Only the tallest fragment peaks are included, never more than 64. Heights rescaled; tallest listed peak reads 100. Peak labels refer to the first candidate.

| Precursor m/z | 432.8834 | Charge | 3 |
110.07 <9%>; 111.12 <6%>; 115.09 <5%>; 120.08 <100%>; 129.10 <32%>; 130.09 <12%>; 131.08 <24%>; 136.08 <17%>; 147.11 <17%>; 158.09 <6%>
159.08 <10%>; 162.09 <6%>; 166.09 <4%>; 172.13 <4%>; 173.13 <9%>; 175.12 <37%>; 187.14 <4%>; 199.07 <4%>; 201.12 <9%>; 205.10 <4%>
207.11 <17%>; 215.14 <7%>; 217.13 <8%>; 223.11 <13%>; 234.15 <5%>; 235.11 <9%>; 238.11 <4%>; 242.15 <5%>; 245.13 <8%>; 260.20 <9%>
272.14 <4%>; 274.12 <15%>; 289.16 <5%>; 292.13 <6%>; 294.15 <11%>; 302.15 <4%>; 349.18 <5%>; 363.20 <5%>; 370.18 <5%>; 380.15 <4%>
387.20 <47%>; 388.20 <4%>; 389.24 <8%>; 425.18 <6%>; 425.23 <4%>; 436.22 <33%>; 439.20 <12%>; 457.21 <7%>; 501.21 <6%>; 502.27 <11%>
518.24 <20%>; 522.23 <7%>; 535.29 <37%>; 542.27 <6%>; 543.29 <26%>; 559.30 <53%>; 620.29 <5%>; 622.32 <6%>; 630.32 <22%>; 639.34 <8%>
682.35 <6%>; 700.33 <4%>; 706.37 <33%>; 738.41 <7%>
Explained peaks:
  175.12 y1
  349.18 y3
  436.22 y4
  535.29 y5
  682.35 y6
  518.24 b4
  158.09 y1-NH3
  245.13 y2-NH3
  501.21 b4-NH3
  120.08 F immonium
Best candidate: M(+15.99)KQNPFVSSSR [almost certain]
Molecular formula: C54H89N17O18S
Precursor error: -0.7 ppm
Share of listed intensity explained: 31%
Bonds covered: 6 of 10
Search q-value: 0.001
Source protein: GEO07453p1 (RpL26, Q9VVU2)
Residues: 1-11
Protein's organism: Drosophila melanogaster
Neutral mass: 1295.628 Da

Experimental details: The analysed material came from Drosophila melanogaster. Sample conditions: strain: Schneider 2 (S2) cells; material: cultured cells; medium: Sf-900II serum-free medium. Protease: trypsin.